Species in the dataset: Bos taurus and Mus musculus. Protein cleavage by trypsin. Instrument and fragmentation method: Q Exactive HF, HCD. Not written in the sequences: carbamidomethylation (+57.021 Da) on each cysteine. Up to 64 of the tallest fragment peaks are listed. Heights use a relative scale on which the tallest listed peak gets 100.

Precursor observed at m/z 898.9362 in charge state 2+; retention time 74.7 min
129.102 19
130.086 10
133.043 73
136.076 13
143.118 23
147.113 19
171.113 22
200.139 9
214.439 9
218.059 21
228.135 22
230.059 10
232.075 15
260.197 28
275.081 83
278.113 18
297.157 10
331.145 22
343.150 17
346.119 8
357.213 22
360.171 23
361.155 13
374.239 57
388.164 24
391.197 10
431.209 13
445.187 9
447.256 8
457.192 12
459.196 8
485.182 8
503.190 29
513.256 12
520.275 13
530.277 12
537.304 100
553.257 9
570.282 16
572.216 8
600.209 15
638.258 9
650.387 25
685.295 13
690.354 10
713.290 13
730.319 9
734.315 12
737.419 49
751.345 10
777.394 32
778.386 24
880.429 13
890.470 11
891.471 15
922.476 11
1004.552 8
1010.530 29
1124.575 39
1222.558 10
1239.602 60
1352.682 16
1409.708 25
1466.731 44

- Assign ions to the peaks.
  147.113 -> y_1 +K, 260.197 -> y_2 +L, 374.239 -> y_3 +N, 537.304 -> y_4 +Y, 650.387 -> y_5 +I, 737.419 -> y_6 +S, 1010.530 -> y_8 +IC, 1124.575 -> y_9 +N, 1239.602 -> y_10 +D, 1352.682 -> y_11 +L, 1409.708 -> y_12 +G, 1466.731 -> y_13 +G, 171.113 -> b_2 +VA, 331.145 -> b_3 +C, 388.164 -> b_4 +G, 445.187 -> b_5 +G, 129.102 -> y_1-H2O, 130.086 -> y_1-NH3, 357.213 -> y_3-NH3, 520.275 -> y_4-NH3, 880.429 -> y_7-NH3, 143.118 -> a_2, 360.171 -> a_4, 200.139 -> int(NI-CO), 218.059 -> int(CG), 228.135 -> int(NI), 232.075 -> int(AC), 275.081 -> int(CGG), 278.113 -> int(YN), 346.119 -> int(ACGG), 361.155 -> int(ICS), 391.197 -> int(IYN), 503.190 -> int(DNIC), 133.043 -> imm C(cam), 136.076 -> imm Y

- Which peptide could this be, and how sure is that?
  VACGGLDNICSIYNLK
How sure: 99%

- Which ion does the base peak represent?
  Peak at m/z 537.304, assigned y_4: the last 4 residues (YNLK), charge 1+.

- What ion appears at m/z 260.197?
  mz=260.197; ion=y_2; description=the last 2 residues (LK), charge 1+

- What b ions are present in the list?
  b2, b3, b4 and b5.

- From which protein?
  Guanine nucleotide-binding protein G(I)/G(S)/G(T) subunit beta-1 (GNB1, P62871, Bos taurus), residues 112 to 127 (other genes whose proteins hold it: 3).